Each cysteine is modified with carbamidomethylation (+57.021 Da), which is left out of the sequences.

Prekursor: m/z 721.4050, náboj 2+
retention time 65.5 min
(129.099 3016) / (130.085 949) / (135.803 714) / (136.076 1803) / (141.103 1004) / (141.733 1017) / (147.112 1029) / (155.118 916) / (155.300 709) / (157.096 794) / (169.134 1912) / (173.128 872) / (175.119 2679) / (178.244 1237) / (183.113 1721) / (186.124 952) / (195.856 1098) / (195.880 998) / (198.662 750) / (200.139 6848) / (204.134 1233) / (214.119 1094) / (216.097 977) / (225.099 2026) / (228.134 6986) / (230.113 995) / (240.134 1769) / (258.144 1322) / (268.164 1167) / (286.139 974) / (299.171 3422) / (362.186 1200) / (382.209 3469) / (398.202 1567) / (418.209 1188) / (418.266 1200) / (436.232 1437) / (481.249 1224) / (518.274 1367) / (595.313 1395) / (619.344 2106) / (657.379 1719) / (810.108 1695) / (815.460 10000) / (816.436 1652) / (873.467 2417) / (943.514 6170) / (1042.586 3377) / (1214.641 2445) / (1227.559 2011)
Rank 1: NLATVGAPVSNTLGK
Match confidence: 99%
Modified residues: none
Elemental formula: C62H108N18O21
Error: +1.3 ppm
Intensity explained: 55%
Source protein: Luciferin 4-monooxygenase (g.28566, A0A1B6G620)
Position in protein: 402-416
Peak assignments: 147.112 (y1 +K), 204.134 (y2 +G), 418.266 (y4 +TL), 619.344 (y6 +SN), 815.460 (y8 +PV), 943.514 (y10 +GA), 1042.586 (y11 +V), 228.134 (b2 +NL), 299.171 (b3 +A), 130.085 (y1-NH3), 186.124 (y2-H2O), 382.209 (b4-H2O), 200.139 (a2), 157.096 (int VG), 216.097 (int NT), 240.134 (int TVG-H2O), 258.144 (int TVG), 268.164 (int APV), 398.202 (int PVSN)

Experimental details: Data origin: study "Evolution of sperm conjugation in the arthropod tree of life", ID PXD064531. Sample details: organism: Cuerna striata; material: spermatostyles (pooled from several males); extract: SDS-PAGE gel slice, in-gel tryptic digest; fraction: gel slice 3. Digestion was done with trypsin. Mass spectrometer: Orbitrap Fusion Lumos.